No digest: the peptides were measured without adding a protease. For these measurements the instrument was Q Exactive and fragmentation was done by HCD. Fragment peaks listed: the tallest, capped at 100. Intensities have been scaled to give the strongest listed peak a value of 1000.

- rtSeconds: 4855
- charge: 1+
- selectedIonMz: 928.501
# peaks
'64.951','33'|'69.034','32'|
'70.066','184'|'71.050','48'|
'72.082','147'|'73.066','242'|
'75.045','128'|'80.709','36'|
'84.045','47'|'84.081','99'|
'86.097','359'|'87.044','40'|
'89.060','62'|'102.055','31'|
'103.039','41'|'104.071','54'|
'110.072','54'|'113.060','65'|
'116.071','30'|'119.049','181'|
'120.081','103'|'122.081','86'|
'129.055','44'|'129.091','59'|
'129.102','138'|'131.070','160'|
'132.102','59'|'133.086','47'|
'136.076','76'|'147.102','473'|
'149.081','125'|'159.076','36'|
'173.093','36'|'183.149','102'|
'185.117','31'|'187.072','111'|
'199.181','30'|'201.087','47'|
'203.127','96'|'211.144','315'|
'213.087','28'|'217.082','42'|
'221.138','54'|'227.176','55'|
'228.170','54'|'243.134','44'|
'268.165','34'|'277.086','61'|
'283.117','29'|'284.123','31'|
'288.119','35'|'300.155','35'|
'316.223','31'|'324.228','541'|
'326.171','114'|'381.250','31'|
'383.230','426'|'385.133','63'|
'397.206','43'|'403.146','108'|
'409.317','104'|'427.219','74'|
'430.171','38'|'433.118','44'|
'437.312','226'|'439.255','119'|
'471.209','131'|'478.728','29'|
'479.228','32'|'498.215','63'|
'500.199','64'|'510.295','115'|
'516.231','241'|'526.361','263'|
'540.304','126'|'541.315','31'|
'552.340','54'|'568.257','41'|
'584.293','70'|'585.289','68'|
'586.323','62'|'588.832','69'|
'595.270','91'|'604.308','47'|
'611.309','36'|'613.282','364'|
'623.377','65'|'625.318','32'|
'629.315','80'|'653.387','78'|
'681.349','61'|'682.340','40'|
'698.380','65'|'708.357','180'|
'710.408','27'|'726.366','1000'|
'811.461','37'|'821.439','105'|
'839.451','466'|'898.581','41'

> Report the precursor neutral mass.
927.494 Da, found by subtracting 1.00728 from the m/z and multiplying the difference by 1.

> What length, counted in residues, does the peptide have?
9 residues long.

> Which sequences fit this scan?
GETDPLLIA - confident, 99%

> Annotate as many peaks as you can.
70.07 is imm(P), 84.05 is imm(E-H2O), 86.10 is imm(L/I), 102.06 is imm(E), 159.08 is a2, 187.07 is b2, 288.12 is b3, 316.22 is y3, 324.23 is internal PLL, 326.17 is internal DPL, 385.13 is b4-H2O, 403.15 is b4, 427.22 is internal TDPL, 437.31 is internal PLLI, 439.26 is internal DPLL, 500.20 is b5, 526.36 is y5, 585.29 is a6, 595.27 is b6-H2O, 613.28 is b6, 623.38 is y6-H2O, 708.36 is b7-H2O, 726.37 is b7, 811.46 is a8, 821.44 is b8-H2O, 839.45 is b8

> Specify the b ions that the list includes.
b2, b3, b4, b5, b6, b7 and b8.

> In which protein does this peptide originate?
DNA-directed RNA polymerases I, II, and III subunit RPABC2 (POLR2F, P61218), residues 85 to 93.

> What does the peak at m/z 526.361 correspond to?
m/z 526.361 is y5: the last 5 residues (PLLIA), charge 1+.

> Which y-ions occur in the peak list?
y3 and y5.